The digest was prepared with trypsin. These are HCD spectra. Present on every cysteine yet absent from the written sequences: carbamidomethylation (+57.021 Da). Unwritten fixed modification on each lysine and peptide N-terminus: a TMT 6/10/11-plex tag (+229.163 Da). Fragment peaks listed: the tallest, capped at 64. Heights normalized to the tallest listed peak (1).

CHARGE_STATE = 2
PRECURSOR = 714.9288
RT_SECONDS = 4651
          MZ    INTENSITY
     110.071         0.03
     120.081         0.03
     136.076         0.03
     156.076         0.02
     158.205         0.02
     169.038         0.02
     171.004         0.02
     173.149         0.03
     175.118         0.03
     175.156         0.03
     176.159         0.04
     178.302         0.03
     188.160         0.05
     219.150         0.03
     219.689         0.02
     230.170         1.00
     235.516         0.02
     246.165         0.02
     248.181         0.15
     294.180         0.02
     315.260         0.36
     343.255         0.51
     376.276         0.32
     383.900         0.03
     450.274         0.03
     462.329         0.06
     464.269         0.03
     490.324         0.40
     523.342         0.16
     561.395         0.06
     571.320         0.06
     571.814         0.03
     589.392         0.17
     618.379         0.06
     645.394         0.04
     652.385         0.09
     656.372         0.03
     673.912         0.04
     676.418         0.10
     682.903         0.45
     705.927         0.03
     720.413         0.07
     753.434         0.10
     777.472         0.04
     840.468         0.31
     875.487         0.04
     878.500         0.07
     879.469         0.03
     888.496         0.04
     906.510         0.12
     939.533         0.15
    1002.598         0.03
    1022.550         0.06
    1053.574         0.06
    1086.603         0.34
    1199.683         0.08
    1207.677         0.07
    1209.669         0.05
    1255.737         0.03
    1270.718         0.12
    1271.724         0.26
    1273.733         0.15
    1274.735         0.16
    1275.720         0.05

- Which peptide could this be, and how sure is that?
    IFVSTEFK (prob. 99%)

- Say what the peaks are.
    376.276 y1 +K
  523.342 y2 +F
  652.385 y3 +E
  753.434 y4 +T
  840.468 y5 +S
  939.533 y6 +V
  1086.603 y7 +F
  343.255 b1 +I
  490.324 b2 +F
  589.392 b3 +V
  676.418 b4 +S
  777.472 b5 +T
  906.510 b6 +E
  1053.574 b7 +F
  888.496 b6-H2O
  315.260 a1
  462.329 a2
  561.395 a3
  705.927 precursor-H2O++
  120.081 F immonium
  230.170 cleaved tag

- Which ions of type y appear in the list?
  y1, y2, y3, y4, y5, y6 and y7.